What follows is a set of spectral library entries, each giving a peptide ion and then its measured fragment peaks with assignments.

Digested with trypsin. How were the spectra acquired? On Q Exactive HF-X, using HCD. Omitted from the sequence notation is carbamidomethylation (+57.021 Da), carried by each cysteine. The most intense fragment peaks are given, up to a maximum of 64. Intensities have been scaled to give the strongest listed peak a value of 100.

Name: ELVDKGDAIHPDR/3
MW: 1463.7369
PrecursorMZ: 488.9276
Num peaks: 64
102.06 3 a1
110.07 20 immonium H
120.08 8
129.10 18
130.09 3
136.08 11
143.12 3
147.11 7
153.10 3
171.08 3
175.12 16 y1
181.10 3
183.15 9
187.15 4
191.12 3
197.13 5
211.15 5
215.14 20 a2
217.09 2
226.12 4
230.15 16
243.14 7 b2
244.13 3 int. DK
245.10 8
260.09 4
262.64 7 y4++
291.14 4
319.13 2
343.13 3
345.18 2
353.22 3
361.14 5
387.20 27 y3
399.71 24
403.74 6
408.22 5
422.71 4
431.71 100 y8-H2O++
440.72 3 y8++
445.91 3 y12+++
456.26 4
456.76 4
471.22 4
480.27 7
482.92 12 prec-H2O+++
504.77 8 y9++
524.27 10 y4
525.26 3
531.30 3
539.30 5
562.29 8 y10++
590.32 3
596.33 10
600.31 3
611.82 5 y11++
618.33 19
701.37 9
709.41 2
765.37 13
798.42 4
862.42 6 y8-H2O
863.43 7 y8-H2O isotope
864.42 3
880.44 5 y8
Certainty: 99%

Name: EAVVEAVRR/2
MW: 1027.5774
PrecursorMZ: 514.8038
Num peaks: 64
110.07 23
112.09 7 immonium R-NH3
123.06 43
129.10 39
136.06 28
136.08 6
141.10 8
147.12 8
155.12 11
173.10 9 a2
173.13 7
175.12 65 y1
182.03 6
183.12 14
185.03 8
187.11 10
200.14 100
201.09 31 b2
202.06 20
204.14 12
209.11 14
211.11 6
214.12 6
228.14 27
251.17 6 y4++
280.07 24
282.15 7 b3-H2O
299.16 7
299.66 9
300.16 17 b3
342.68 8
343.18 16
347.17 29
365.23 8 y6++
400.70 19
414.76 13 y7++
415.12 16
450.28 17 y8++
453.22 13
457.24 16
460.26 24
462.23 44
474.27 8
475.27 19
484.31 8 y4-NH3
496.74 6
497.24 11
501.33 7 y4
505.26 7
505.81 33
597.32 13
598.32 16
600.79 7
613.35 17 y5-NH3
630.38 8 y5
654.36 7
684.35 16
685.36 31
712.42 14 y6-NH3
729.44 9 y6
799.38 26
800.38 83
854.49 9 b8
923.45 9
Certainty: 99%